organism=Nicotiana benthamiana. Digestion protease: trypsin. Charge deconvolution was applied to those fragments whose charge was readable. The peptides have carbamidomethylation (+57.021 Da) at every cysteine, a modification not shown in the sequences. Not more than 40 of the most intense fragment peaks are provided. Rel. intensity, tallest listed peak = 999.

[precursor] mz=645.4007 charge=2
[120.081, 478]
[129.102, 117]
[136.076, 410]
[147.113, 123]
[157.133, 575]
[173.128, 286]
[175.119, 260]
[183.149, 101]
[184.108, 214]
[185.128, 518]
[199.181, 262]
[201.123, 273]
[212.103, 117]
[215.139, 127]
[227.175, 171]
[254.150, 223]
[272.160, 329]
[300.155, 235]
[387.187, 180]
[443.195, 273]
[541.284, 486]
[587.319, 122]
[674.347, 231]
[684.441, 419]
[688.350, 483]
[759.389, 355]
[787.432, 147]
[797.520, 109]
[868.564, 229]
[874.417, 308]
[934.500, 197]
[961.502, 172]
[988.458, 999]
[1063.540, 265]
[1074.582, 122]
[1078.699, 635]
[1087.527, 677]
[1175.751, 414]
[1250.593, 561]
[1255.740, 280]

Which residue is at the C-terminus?
Arginine, R.

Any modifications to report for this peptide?
No, nothing to report.

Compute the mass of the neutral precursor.
1288.787 Da, which is the difference m/z − 1.00728 multiplied by 2.

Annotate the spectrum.
m/z 175.119: y1 +R
m/z 684.441: y6
m/z 797.520: y7 +L
m/z 868.564: y8 +A
m/z 1078.699: y10 +PL
m/z 1175.751: y11 +P
m/z 212.103: b2 +NP
m/z 184.108: a2

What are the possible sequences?
NPPLALPVVLTR, 0.99

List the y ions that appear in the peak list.
y1, y6, y7, y8, y10 and y11.

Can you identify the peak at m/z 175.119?
m/z 175.119 is y1: the last residue (R), charge 1+.